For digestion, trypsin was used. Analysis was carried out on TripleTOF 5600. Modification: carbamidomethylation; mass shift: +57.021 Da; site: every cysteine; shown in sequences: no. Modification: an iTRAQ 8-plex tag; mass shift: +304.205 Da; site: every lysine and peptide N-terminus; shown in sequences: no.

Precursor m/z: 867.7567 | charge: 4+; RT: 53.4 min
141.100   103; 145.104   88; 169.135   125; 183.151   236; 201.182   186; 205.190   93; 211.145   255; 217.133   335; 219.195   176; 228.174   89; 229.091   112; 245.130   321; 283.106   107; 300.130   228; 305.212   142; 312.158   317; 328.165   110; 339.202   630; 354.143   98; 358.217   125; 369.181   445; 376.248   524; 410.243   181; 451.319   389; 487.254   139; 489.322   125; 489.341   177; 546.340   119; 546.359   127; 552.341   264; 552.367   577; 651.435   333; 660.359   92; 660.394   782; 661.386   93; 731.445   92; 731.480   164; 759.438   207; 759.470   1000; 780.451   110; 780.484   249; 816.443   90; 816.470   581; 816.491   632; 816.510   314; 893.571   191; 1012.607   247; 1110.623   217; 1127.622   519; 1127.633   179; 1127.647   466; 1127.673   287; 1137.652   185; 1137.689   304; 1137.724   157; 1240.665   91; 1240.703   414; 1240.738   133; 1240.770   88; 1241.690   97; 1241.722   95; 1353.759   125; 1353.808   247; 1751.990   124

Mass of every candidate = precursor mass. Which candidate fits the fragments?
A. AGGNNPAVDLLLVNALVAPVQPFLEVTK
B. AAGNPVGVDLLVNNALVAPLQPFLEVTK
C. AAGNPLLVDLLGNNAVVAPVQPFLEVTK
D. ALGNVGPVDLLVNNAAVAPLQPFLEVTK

D, ALGNVGPVDLLVNNAAVAPLQPFLEVTK.

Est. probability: 99%
Peak identities:
m/z 183.15: internal PL-CO
m/z 211.15: internal PL
m/z 217.13: internal PF-CO
m/z 229.09: internal NN
m/z 245.13: internal PF
m/z 300.13: internal NNA
m/z 305.21: tag ion
m/z 312.16: internal PVD
m/z 328.17: internal VNN
m/z 339.20: internal PLQ
m/z 376.25: b(1)
m/z 410.24: internal APLQ
m/z 451.32: y(1)
m/z 487.25: internal PFLE
m/z 489.34: b(2)
m/z 546.36: b(3)
m/z 552.37: y(2)
m/z 651.44: y(3)
m/z 660.39: b(4)
m/z 759.47: b(5)
m/z 780.48: y(4)
m/z 816.49: b(6)
m/z 893.57: y(5)
m/z 1012.61: b(8)
m/z 1110.62: b(9)-NH3
m/z 1127.63: b(9)
m/z 1137.69: y(7)
m/z 1240.70: b(10)
m/z 1353.81: b(11)
m/z 1751.99: b(15)